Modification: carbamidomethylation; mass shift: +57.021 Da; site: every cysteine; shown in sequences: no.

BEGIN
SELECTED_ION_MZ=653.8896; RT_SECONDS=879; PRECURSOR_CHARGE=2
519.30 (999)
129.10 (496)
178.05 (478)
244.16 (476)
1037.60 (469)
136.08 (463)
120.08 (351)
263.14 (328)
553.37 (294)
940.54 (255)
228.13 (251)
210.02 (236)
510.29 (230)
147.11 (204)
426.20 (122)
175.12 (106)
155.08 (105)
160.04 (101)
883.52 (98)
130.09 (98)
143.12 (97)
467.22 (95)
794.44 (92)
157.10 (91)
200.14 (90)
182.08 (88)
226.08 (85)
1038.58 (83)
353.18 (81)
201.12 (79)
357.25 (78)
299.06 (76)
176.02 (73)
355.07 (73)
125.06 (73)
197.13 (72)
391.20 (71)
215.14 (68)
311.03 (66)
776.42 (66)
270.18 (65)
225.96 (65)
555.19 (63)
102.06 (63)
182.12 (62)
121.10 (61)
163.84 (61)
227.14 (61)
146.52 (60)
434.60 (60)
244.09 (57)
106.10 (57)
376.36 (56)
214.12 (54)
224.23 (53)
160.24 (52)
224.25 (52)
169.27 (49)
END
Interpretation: GVIPGGSSVPVLPK 99%
Modifications: none; Theoretical neutral mass: 1305.7656 Da; Error: -0.8 ppm; Explained intensity: 46%; Bond coverage: 8 of 13; Taxon: Dictyostelium discoideum; Observed mass: 1305.765 Da
What each peak is:
- 519.30: y11^2
- 129.10: a2
- 244.16: y2
- 1037.60: y11
- 553.37: y5
- 940.54: y10
- 510.29: y11-18^2
- 147.11: y1
- 155.08: PG internal
- 883.52: y9
- 130.09: y1-17
- 157.10: b2
- 357.25: y3
- 197.13: VP internal
- 270.18: b3
- 227.14: y2-17

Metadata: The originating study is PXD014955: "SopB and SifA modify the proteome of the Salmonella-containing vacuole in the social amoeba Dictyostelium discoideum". The study's record names Dictyostelium discoideum and Salmonella enterica subsp. enterica serovar Typhimurium str. 14028S. The sample: fraction: gel slice 1. The peptides come from proteins digested with trypsin. Fragmentation was carried out by HCD, with Q Exactive as the instrument.